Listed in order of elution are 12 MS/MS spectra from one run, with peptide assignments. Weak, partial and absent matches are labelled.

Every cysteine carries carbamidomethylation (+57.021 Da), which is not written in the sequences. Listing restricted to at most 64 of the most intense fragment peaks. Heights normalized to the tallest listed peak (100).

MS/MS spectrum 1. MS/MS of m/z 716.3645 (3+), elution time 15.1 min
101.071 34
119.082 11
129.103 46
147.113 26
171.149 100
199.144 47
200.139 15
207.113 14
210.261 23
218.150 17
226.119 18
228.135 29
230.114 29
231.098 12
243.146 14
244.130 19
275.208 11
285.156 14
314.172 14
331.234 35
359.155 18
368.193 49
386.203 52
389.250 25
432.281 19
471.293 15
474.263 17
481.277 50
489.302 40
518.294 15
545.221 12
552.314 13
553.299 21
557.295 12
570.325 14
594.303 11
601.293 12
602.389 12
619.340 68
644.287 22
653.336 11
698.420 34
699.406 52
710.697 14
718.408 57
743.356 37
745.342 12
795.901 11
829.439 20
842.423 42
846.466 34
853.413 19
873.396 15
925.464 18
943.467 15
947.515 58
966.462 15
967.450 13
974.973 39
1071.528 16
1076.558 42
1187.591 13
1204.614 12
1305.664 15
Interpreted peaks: nothing assigned
Sequence: unknown
Precursor neutral mass: 2146.072 Da

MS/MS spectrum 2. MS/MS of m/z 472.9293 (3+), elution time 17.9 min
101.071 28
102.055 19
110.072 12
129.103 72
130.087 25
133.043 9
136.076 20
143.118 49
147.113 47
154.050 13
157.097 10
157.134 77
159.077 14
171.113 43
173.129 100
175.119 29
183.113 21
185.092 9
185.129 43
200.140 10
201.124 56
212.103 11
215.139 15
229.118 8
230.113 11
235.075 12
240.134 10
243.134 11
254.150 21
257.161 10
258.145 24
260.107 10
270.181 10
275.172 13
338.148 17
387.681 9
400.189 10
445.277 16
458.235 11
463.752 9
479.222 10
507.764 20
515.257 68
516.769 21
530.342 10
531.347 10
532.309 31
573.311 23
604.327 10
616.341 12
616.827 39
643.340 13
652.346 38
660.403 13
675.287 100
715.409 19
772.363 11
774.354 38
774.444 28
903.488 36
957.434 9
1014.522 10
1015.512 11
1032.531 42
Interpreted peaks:
| m/z | ion |
|---|---|
| 147.113 | y1 +K |
| 275.172 | y2 +Q |
| 445.277 | y4 +GL |
| 532.309 | y5 +S |
| 660.403 | y6 +K |
| 774.444 | y7 +N |
| 903.488 | y8 +E |
| 1032.531 | y9 +E |
| 516.769 | y9++ |
| 573.311 | y10++ +L |
| 616.827 | y11++ +S |
| 652.346 | y12++ +A |
| 185.129 | b2 +IA |
| 129.103 | y1-H2O |
| 130.087 | y1-NH3 |
| 257.161 | y2-H2O |
| 258.145 | y2-NH3 |
| 1014.522 | y9-H2O |
| 1015.512 | y9-NH3 |
| 507.764 | y9-H2O++ |
| 254.150 | b3-H2O |
| 157.134 | a2 |
| 143.118 | GL-CO internal |
| 159.077 | AS internal |
| 171.113 | GL internal |
| 173.129 | SL-CO internal |
| 183.113 | SL-H2O internal |
| 201.124 | SL internal |
| 215.139 | LE-CO internal |
| 243.134 | LE internal |
| 101.071 | imm Q |
| 102.055 | imm E |
Sequence: IASLEENKSGLQK
Estimated confidence: 99%
Molecular formula: C60H105N17O22
Backbone bonds with an ion: 11 of 12
Protein: Rootletin-like isoform X1 (LOC116290534, A0A6P8HCS5)
Residues: 1293-1305
Precursor neutral mass: 1415.766 Da

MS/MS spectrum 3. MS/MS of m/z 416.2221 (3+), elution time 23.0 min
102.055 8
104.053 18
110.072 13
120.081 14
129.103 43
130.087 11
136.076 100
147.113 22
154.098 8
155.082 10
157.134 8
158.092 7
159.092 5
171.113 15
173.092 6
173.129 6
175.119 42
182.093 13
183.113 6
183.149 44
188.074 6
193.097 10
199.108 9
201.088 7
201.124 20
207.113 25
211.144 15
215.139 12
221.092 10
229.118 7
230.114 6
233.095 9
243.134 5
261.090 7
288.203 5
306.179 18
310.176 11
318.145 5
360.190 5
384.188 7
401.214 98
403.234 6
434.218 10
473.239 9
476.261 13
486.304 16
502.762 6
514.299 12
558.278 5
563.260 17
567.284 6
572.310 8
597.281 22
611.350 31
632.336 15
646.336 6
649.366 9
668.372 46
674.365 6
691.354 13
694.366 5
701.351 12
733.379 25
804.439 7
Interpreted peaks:
| m/z | ion |
|---|---|
| 175.119 | y1 +R |
| 434.218 | y3 +VC |
| 563.260 | y4 +E |
| 691.354 | y5 +K |
| 804.439 | y6 +L |
| 502.762 | y8++ +AE |
| 567.284 | y9++ +E |
| 243.134 | b2 +IE |
| 158.092 | y1-NH3 |
| 558.278 | y9-H2O++ |
| 215.139 | a2 |
| 102.055 | imm E |
Sequence: IEAELKEVCR
Estimated confidence: 90%
Molecular formula: C52H91N15O18S
Backbone bonds with an ion: 7 of 9
Protein: 14-3-3-like protein 2 (LOC116286467, A0A6P8H7Y1)
Residues: 88-97
Precursor neutral mass: 1245.644 Da

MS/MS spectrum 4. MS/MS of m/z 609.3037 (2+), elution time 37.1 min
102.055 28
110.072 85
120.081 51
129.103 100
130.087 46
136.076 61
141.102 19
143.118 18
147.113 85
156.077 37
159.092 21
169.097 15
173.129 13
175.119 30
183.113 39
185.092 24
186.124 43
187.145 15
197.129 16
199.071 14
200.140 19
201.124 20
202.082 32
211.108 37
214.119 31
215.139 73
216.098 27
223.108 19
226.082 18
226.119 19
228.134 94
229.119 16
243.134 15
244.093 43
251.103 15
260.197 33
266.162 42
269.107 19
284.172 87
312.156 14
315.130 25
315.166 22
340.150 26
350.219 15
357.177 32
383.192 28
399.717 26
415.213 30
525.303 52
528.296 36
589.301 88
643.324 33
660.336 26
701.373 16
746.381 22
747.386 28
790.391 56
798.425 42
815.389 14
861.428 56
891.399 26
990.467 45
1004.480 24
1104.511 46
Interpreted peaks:
| m/z | ion |
|---|---|
| 147.113 | y1 +K |
| 284.172 | y2 +H |
| 415.213 | y3 +M |
| 528.296 | y4 +L |
| 643.324 | y5 +D |
| 790.391 | y6 +F |
| 861.428 | y7 +A |
| 990.467 | y8 +E |
| 1104.511 | y9 +N |
| 228.134 | b2 +IN |
| 357.177 | b3 +E |
| 129.103 | y1-H2O |
| 130.087 | y1-NH3 |
| 266.162 | y2-H2O |
| 211.108 | b2-NH3 |
| 340.150 | b3-NH3 |
| 200.140 | a2 |
| 315.130 | NEA internal |
| 102.055 | imm E |
| 110.072 | imm H |
| 120.081 | imm F |
Sequence: INEAFDLMHK
Estimated confidence: 99%
Molecular formula: C54H84N14O16S
Backbone bonds with an ion: 9 of 9
Protein: S-(hydroxymethyl)glutathione dehydrogenase (LOC116288230, A0A6P8HDZ0)
Residues: 358-367
Precursor neutral mass: 1216.593 Da

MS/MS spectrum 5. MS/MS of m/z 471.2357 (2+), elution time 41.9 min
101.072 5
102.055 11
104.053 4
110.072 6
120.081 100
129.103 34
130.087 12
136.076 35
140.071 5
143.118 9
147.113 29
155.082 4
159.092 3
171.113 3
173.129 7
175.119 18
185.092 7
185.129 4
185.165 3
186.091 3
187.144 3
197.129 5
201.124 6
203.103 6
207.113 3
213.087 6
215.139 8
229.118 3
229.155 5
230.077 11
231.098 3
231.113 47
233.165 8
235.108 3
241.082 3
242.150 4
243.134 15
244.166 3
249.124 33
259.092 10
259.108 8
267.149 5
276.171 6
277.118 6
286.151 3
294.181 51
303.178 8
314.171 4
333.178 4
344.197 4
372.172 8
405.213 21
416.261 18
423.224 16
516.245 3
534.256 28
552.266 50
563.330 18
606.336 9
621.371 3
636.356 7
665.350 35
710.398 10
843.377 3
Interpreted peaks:
| m/z | ion |
|---|---|
| 147.113 | y1 +K |
| 294.181 | y2 +F |
| 423.224 | y3 +E |
| 552.266 | y4 +E |
| 665.350 | y5 +I |
| 333.178 | y5++ |
| 277.118 | b2 +EF |
| 129.103 | y1-H2O |
| 130.087 | y1-NH3 |
| 276.171 | y2-H2O |
| 405.213 | y3-H2O |
| 534.256 | y4-H2O |
| 259.108 | b2-H2O |
| 102.055 | a1 |
| 249.124 | a2 |
| 215.139 | IE-CO internal |
| 231.098 | EE-CO internal |
| 241.082 | EE-H2O internal |
| 243.134 | IE internal |
| 259.092 | EE internal |
| 120.081 | imm F |
Sequence: EFIEEFK
Estimated confidence: 99%
Molecular formula: C45H64N8O14
Backbone bonds with an ion: 5 of 6
Protein: Protein disulfide-isomerase (LOC116301764, A0A6P8IJX6)
Residues: 498-504
Precursor neutral mass: 940.457 Da

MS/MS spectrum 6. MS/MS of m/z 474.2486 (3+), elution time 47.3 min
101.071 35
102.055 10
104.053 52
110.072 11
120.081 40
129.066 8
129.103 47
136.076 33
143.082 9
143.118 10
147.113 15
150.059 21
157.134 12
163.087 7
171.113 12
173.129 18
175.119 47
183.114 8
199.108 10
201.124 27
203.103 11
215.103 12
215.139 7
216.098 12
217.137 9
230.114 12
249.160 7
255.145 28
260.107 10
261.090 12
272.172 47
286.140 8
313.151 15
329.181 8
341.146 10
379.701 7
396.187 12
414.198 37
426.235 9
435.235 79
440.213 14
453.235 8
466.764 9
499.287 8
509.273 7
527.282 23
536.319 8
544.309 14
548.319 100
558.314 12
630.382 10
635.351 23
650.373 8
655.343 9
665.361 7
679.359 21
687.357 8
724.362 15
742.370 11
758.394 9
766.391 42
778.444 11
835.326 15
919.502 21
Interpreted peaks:
| m/z | ion |
|---|---|
| 175.119 | y1 +R |
| 272.172 | y2 +P |
| 435.235 | y3 +Y |
| 548.319 | y4 +I |
| 679.359 | y5 +M |
| 766.391 | y6 +S |
| 199.108 | b2 +TP |
| 286.140 | b3 +S |
| 414.198 | b4 +Q |
| 527.282 | b5 +L |
| 655.343 | b6 +Q |
| 742.370 | b7 +S |
| 255.145 | y2-NH3 |
| 396.187 | b4-H2O |
| 509.273 | b5-H2O |
| 724.362 | b7-H2O |
| 171.113 | a2 |
| 499.287 | a5 |
| 216.098 | SQ internal |
| 313.151 | PSQ internal |
| 329.181 | SQL internal |
| 426.235 | PSQL internal |
| 101.071 | imm Q |
| 104.053 | imm M |
| 136.076 | imm Y |
Sequence: TPSQLQSMIYPR
Estimated confidence: 99%
Molecular formula: C62H101N17O19S
Backbone bonds with an ion: 10 of 11
Protein: beta-N-acetylhexosaminidase (LOC116300351, A0A6P8IF06)
Residues: 731-742
Precursor neutral mass: 1419.724 Da

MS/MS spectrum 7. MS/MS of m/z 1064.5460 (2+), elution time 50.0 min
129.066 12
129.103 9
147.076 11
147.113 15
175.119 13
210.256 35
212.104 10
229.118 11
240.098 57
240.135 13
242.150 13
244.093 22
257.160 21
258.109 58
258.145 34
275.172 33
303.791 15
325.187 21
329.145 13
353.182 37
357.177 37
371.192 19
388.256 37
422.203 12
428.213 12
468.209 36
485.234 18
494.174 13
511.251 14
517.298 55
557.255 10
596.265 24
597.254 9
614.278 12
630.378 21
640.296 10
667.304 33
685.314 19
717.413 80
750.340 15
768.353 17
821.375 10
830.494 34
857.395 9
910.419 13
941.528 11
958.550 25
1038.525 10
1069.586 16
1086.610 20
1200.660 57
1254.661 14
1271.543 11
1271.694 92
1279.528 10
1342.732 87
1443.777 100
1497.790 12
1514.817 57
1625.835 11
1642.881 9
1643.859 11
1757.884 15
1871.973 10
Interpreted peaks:
| m/z | ion |
|---|---|
| 147.113 | y1 +K |
| 275.172 | y2 +Q |
| 388.256 | y3 +I |
| 517.298 | y4 +E |
| 630.378 | y5 +L |
| 717.413 | y6 +S |
| 830.494 | y7 +L |
| 958.550 | y8 +Q |
| 1086.610 | y9 +Q |
| 1200.660 | y10 +N |
| 1271.694 | y11 +A |
| 1342.732 | y12 +A |
| 1443.777 | y13 +T |
| 1514.817 | y14 +A |
| 1642.881 | y15 +Q |
| 1757.884 | y16 +D |
| 258.109 | b2 +EQ |
| 371.192 | b3 +L |
| 614.278 | b5 +DQ |
| 685.314 | b6 +A |
| 857.395 | b8 +TA |
| 129.103 | y1-H2O |
| 257.160 | y2-H2O |
| 258.145 | y2-NH3 |
| 941.528 | y8-NH3 |
| 1069.586 | y9-NH3 |
| 1254.661 | y11-NH3 |
| 1497.790 | y14-NH3 |
| 1625.835 | y15-NH3 |
| 240.098 | b2-H2O |
| 353.182 | b3-H2O |
| 468.209 | b4-H2O |
| 596.265 | b5-H2O |
| 597.254 | b5-NH3 |
| 667.304 | b6-H2O |
| 768.353 | b7-H2O |
| 910.419 | b9-H2O |
| 229.118 | LD internal |
| 242.150 | QL internal |
| 244.093 | DQ internal |
| 357.177 | QLD internal |
| 428.213 | LDQA internal |
| 485.234 | QLDQ internal |
Sequence: EQLDQATAANQQLSLEIQK
Estimated confidence: 99%
Molecular formula: C89H150N26O34
Backbone bonds with an ion: 17 of 18
Protein: Rootletin-like isoform X1 (LOC116290534, A0A6P8HCS5)
Residues: 285-303
Precursor neutral mass: 2127.077 Da

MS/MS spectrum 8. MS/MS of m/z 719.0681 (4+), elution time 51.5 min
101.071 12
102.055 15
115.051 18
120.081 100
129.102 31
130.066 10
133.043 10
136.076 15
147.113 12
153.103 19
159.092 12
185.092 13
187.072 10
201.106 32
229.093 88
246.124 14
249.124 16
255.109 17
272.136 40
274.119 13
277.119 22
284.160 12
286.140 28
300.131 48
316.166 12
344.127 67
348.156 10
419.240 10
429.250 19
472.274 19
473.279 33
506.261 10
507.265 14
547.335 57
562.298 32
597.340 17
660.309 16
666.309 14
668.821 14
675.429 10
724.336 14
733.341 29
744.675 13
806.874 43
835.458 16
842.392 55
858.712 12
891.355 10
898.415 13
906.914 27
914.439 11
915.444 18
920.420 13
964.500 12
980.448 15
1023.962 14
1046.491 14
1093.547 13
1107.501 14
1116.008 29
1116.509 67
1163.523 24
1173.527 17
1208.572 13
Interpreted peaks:
| m/z | ion |
|---|---|
| 147.113 | y1 +K |
| 547.335 | y4 +PFR |
| 675.429 | y5 +K |
| 835.458 | y6 +C |
| 964.500 | y7 +E |
| 1093.547 | y8 +E |
| 1208.572 | y9 +D |
| 668.821 | y10++ +Q |
| 733.341 | y11++ +E |
| 806.874 | y12++ +F |
| 842.392 | y13++ +A |
| 906.914 | y14++ +E |
| 980.448 | y15++ +F |
| 1023.962 | y16++ +S |
| 1116.008 | y18++ +PS |
| 1173.527 | y19++ +D |
| 858.712 | y21+++ +PM |
| 115.051 | b2 +GG |
| 229.093 | b3 +N |
| 300.131 | b4 +A |
| 129.102 | y1-H2O |
| 660.309 | y10-NH3++ |
| 724.336 | y11-H2O++ |
| 1107.501 | y18-NH3++ |
| 272.136 | a4 |
| 185.092 | PS internal |
| 249.124 | FE-CO internal |
| 277.119 | FE internal |
| 344.127 | PMD internal |
| 348.156 | FEA internal |
| 101.071 | imm Q |
| 102.055 | imm E |
| 120.081 | imm F |
| 133.043 | imm C(cam) |
| 1116.509 | y18++ iso1 |
Sequence: GGNAPMDPSSFEAFEQDEECKPFRK
Estimated confidence: 99%
Molecular formula: C123H181N33O43S2
Backbone bonds with an ion: 19 of 24
Protein: Glyoxalase 3-like (LOC116288450, A0A6P8HEU5)
Residues: 49-73
Precursor neutral mass: 2872.243 Da

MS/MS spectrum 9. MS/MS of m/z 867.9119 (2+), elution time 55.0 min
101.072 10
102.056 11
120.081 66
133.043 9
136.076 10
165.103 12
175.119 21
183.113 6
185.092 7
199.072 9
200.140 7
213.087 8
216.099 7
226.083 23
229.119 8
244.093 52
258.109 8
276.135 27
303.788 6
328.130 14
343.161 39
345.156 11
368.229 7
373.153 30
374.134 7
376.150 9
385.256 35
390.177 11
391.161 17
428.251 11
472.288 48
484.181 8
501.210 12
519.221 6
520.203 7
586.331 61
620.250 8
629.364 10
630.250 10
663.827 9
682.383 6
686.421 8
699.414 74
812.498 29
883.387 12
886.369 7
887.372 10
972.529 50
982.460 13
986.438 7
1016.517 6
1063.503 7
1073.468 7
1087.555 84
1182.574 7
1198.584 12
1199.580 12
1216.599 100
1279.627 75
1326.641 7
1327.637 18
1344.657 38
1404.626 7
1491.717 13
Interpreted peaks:
| m/z | ion |
|---|---|
| 175.119 | y1 +R |
| 385.256 | y3 +PL |
| 472.288 | y4 +S |
| 586.331 | y5 +N |
| 699.414 | y6 +L |
| 812.498 | y7 +I |
| 972.529 | y8 +C |
| 1087.555 | y9 +D |
| 1216.599 | y10 +E |
| 1344.657 | y11 +Q |
| 1491.717 | y12 +F |
| 244.093 | b2 +EN |
| 391.161 | b3 +F |
| 519.221 | b4 +Q |
| 368.229 | y3-NH3 |
| 682.383 | y6-NH3 |
| 1198.584 | y10-H2O |
| 1199.580 | y10-NH3 |
| 1326.641 | y11-H2O |
| 1327.637 | y11-NH3 |
| 663.827 | y11-H2O++ |
| 226.083 | b2-H2O |
| 373.153 | b3-H2O |
| 374.134 | b3-NH3 |
| 501.210 | b4-H2O |
| 630.250 | b5-H2O |
| 102.056 | a1 |
| 216.099 | a2 |
| 185.092 | SP internal |
| 258.109 | QE internal |
| 276.135 | FQ internal |
| 390.177 | NFQ internal |
| 428.251 | ILNS internal |
| 520.203 | FQED internal |
| 101.072 | imm Q |
| 120.081 | imm F |
| 133.043 | imm C(cam) |
Sequence: ENFQEDCILNSPLR
Estimated confidence: 99%
Molecular formula: C73H115N21O26S
Backbone bonds with an ion: 11 of 13
Protein: Uncharacterized protein LOC116289999 (LOC116289999, A0A6P8HJQ9)
Residues: 193-206
Precursor neutral mass: 1733.809 Da

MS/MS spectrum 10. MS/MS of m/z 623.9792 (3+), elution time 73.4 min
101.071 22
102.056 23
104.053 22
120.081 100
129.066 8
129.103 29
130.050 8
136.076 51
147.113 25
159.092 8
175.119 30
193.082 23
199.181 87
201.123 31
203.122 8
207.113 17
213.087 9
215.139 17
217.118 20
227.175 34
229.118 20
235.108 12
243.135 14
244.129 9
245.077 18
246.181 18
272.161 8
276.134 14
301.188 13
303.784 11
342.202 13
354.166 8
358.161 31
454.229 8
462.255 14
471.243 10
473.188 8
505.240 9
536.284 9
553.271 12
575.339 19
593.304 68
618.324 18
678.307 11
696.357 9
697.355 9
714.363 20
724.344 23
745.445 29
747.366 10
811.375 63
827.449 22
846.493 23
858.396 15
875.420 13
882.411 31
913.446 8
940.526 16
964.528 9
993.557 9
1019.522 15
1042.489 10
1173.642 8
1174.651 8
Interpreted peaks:
| m/z | ion |
|---|---|
| 175.119 | y1 +R |
| 536.284 | y4 +FVD |
| 593.304 | y5 +G |
| 724.344 | y6 +M |
| 811.375 | y7 +S |
| 882.411 | y8 +A |
| 276.134 | b2 +FQ |
| 505.240 | b4 +TQ |
| 618.324 | b5 +L |
| 747.366 | b6 +E |
| 875.420 | b7 +Q |
| 354.166 | y6-NH3++ |
| 553.271 | y10-H2O++ |
| 858.396 | b7-NH3 |
| 272.161 | LAS internal |
| 101.071 | imm Q |
| 102.056 | imm E |
| 104.053 | imm M |
| 120.081 | imm F |
Sequence: FQTQLEQLASMGFVDR
Estimated confidence: 99%
Molecular formula: C82H128N22O26S
Backbone bonds with an ion: 11 of 15
Protein: Ubiquilin (LOC116300096, A0A6P8IDY6)
Residues: 548-563
Precursor neutral mass: 1868.916 Da

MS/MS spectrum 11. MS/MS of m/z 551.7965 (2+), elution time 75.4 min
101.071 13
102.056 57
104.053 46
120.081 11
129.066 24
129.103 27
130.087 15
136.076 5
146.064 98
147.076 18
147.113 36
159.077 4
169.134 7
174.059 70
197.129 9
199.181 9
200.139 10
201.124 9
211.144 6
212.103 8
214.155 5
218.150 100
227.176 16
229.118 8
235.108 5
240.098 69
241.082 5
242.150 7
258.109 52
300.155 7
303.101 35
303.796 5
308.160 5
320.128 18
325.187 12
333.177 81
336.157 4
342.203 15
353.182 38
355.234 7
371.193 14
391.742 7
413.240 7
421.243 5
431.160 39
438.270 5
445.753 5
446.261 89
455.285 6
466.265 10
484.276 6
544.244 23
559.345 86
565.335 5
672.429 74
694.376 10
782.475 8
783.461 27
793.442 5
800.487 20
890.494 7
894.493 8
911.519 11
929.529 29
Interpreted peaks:
| m/z | ion |
|---|---|
| 147.113 | y1 +K |
| 218.150 | y2 +A |
| 333.177 | y3 +D |
| 446.261 | y4 +L |
| 559.345 | y5 +L |
| 672.429 | y6 +L |
| 800.487 | y7 +Q |
| 929.529 | y8 +E |
| 174.059 | b1 +(+42.01)-M |
| 303.101 | b2 +E |
| 431.160 | b3 +Q |
| 544.244 | b4 +L |
| 129.103 | y1-H2O |
| 130.087 | y1-NH3 |
| 200.139 | y2-H2O |
| 201.124 | y2-NH3 |
| 782.475 | y7-H2O |
| 783.461 | y7-NH3 |
| 391.742 | y7-H2O++ |
| 911.519 | y8-H2O |
| 146.064 | a1 |
| 199.181 | LL-CO internal |
| 214.155 | QL-CO internal |
| 227.176 | LL internal |
| 229.118 | LD internal |
| 240.098 | EQ-H2O internal |
| 242.150 | QL internal |
| 258.109 | EQ internal |
| 300.155 | LDA internal |
| 342.203 | LLD internal |
| 353.182 | EQL-H2O internal |
| 355.234 | QLL internal |
| 371.193 | EQL internal |
| 413.240 | LLDA internal |
| 455.285 | LLLD internal |
| 484.276 | EQLL internal |
| 101.071 | imm Q |
| 102.056 | imm E |
| 104.053 | imm M |
Sequence: (+42.01)-MEQLLLDAK
Estimated confidence: 99%
Molecular formula: C48H83N11O16S
Backbone bonds with an ion: 8 of 8
Protein: FGFR1 oncogene partner 2 homolog (LOC116306592, A0A6P8IZC2)
Residues: 1-9
Precursor neutral mass: 1101.578 Da

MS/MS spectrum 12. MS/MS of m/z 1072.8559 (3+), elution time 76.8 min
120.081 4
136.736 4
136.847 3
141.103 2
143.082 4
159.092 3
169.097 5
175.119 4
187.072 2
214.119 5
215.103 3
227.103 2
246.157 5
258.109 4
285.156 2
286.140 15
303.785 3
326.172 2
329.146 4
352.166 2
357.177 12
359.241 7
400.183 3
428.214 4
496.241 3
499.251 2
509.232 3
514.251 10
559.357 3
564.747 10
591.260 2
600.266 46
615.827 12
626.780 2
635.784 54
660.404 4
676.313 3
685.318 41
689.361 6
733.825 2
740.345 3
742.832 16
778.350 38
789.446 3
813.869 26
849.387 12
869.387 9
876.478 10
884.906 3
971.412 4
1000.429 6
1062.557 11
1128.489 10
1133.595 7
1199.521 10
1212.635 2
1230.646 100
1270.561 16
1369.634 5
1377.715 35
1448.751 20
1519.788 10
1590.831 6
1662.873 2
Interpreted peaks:
| m/z | ion |
|---|---|
| 175.119 | y1 +R |
| 246.157 | y2 +A |
| 359.241 | y3 +L |
| 559.357 | y5 +SI |
| 660.404 | y6 +T |
| 789.446 | y7 +E |
| 876.478 | y8 +S |
| 1062.557 | y9 +W |
| 1133.595 | y10 +A |
| 1230.646 | y11 +P |
| 615.827 | y11++ |
| 1377.715 | y12 +F |
| 689.361 | y12++ |
| 1448.751 | y13 +A |
| 1519.788 | y14 +A |
| 1590.831 | y15 +A |
| 326.172 | b3 +VPE |
| 514.251 | b5 +ST |
| 740.345 | b7 +PE |
| 869.387 | b8 +E |
| 1000.429 | b9 +M |
| 1128.489 | b10 +Q |
| 1199.521 | b11 +A |
| 1270.561 | b12 +A |
| 1369.634 | b13 +V |
| 1212.635 | y11-H2O |
| 496.241 | b5-H2O |
| 141.103 | PA-CO internal |
| 143.082 | AA internal |
| 169.097 | PA internal |
| 187.072 | DA internal |
| 214.119 | AAA internal |
| 215.103 | VD internal |
| 227.103 | PE internal |
| 258.109 | DAA internal |
| 285.156 | AAAA internal |
| 286.140 | STP internal |
| 329.146 | DAAA internal |
| 357.177 | AAVD internal |
| 120.081 | imm F |
| 159.092 | imm W |
Sequence: VPESTPEEMQAAVDAAAAAFPAWSETSILAR
Estimated confidence: 85%
Other possibilities: PVESTPEEMQAAVDAAAAAFPAWSETSILAR (10%)
Molecular formula: C141H218N36O48S
Backbone bonds with an ion: 23 of 30
Protein: methylmalonate-semialdehyde dehydrogenase (CoA acylating) (LOC116297478, A0A6P8IA40)
Residues: 61-91
Precursor neutral mass: 3215.546 Da

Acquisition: Organism of origin: Actinia fragacea. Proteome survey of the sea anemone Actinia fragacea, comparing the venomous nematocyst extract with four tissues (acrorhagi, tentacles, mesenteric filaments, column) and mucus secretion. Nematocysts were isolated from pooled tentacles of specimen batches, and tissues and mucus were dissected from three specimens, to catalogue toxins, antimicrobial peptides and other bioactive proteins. Conditions of this sample: extract: SDT buffer protein extract, trypsin digest. Digested with trypsin. Mass spectrometer Q Exactive HF, fragmentation HCD.